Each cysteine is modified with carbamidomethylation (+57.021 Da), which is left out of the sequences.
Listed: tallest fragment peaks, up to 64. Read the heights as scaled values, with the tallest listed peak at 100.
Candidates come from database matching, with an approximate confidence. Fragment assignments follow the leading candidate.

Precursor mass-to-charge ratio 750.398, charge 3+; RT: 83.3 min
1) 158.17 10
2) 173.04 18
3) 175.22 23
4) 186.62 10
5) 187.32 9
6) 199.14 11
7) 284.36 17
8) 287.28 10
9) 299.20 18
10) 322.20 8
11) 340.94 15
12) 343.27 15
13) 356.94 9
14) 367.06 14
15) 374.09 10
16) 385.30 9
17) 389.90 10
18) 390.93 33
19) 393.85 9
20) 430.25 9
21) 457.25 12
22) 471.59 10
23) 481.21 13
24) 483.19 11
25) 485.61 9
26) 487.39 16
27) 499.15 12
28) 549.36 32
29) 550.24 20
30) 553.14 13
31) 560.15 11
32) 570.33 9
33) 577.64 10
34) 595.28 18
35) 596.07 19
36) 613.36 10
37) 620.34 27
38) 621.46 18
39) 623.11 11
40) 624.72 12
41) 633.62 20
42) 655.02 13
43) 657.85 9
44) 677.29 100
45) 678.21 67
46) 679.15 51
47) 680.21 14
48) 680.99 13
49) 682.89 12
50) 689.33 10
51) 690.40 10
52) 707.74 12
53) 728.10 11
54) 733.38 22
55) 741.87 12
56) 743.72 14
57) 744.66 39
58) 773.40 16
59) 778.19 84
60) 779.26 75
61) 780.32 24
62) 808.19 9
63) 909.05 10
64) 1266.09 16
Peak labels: 175.22 y1 +R | 322.20 y2 +F | 549.36 y4 +NL | 620.34 y5 +A | 677.29 y6 +G | 778.19 y7 +T | 389.90 y7++ | 689.33 y14++ | 284.36 b3 +LGI | 385.30 b4 +T | 499.15 b5 +N | 158.17 y1-NH3 | 481.21 b5-H2O | 595.28 b6-NH3 or y12-H2O++
Hits:
  LGITNLCVIGGDGSLTGANLFR with an M+1 precursor - medium
  LGITN(deam)LCVIGGDGSLTGANLFR - very low
Protein: ATP-dependent 6-phosphofructokinase, platelet type (Pfkp, Q9WUA3)

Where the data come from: The sample was sourced from Mus musculus. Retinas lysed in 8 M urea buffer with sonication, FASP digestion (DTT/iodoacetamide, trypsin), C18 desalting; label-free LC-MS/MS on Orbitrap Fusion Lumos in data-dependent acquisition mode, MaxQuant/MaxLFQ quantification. Sample details: material: retina; genotype: RhoP23H/WT heterozygous; health: retinitis pigmentosa model (autosomal dominant). Protein digestion was performed with trypsin. Instrument: Orbitrap Fusion Lumos; fragmentation: HCD. Fragment masses are of low resolution, good to about 0.5 m/z.